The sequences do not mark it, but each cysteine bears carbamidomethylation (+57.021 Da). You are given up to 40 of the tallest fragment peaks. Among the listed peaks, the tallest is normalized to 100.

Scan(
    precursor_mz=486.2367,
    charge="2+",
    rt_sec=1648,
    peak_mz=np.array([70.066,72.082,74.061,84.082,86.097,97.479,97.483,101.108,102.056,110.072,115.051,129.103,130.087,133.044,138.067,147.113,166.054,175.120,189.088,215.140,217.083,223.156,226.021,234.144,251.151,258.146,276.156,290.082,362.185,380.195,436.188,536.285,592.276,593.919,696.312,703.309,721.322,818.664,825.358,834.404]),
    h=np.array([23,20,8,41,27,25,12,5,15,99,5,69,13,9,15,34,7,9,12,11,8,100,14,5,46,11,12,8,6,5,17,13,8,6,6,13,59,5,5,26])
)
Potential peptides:
  HIEGVCEK, near certain
Mods: only the fixed ones
Chemical formula: C40H66N12O14S
Mass error: +4.8 ppm
Explained intensity: 80%
Bond coverage: 6 of 7
Order not shown by the fragments: G4-V5
Fragment ions: y1+ 147.113, y2+ 276.156, y3+ 436.188, y5+ 592.276, y6+ 721.322, y7+ 834.404, b2+ 251.151, b3+ 380.195, b5+ 536.285, b6+ 696.312, b7+ 825.358, y1-H2O+ 129.103, y1-NH3+ 130.087, y2-H2O+ 258.146, y6-H2O+ 703.309, b3-H2O+ 362.185, a2+ 223.156, internal CE 290.082, V immonium 72.082, K-NH3 immonium 84.082, L/I immonium 86.097, K immonium 101.108, E immonium 102.056, H immonium 110.072, C(cam) immonium 133.044

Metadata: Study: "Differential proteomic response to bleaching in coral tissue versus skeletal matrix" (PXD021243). Sample details: organism: Montipora capitata; material: skeletal matrix; treatment: non-bleached. The proteins had been digested by trypsin. Instrument: Q Exactive; fragmentation: HCD.